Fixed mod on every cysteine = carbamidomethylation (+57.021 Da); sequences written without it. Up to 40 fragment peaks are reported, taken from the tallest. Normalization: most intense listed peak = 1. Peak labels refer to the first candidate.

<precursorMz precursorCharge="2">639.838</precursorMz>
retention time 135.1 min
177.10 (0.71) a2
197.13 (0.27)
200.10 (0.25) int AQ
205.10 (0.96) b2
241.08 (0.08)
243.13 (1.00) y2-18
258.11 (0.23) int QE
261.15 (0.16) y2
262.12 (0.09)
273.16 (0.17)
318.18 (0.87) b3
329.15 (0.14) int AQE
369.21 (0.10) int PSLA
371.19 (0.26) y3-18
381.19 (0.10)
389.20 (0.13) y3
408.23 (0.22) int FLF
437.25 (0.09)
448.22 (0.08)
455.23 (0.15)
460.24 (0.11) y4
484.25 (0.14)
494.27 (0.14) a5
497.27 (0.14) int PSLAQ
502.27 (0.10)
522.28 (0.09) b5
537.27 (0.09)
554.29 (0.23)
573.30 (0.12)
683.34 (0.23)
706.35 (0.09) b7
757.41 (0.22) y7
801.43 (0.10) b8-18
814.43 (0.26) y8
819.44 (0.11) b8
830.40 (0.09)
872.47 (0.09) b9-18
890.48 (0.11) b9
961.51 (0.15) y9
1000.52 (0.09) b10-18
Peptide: GFLFGPSLAQEL, probability 0.99
PTMs: none; Molecular formula: C61H91N13O17; Explained intensity: 77%; Bond coverage: 8 of 11; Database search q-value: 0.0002; Neutral mass: 1277.661 Da; Order not fixed by the main ion series: G1-F2, P6-S7, E11-L12

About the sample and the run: The sample derives from Cricetulus griseus. Recorded for this sample: strain: CHO-K1 (monoclonal antibody producing); material: cells; medium: SFM-II; treatment: 37 °C (no shift). Proteins were cut into peptides with trypsin. The instrument in this experiment was Orbitrap Eclipse; ions were fragmented by HCD.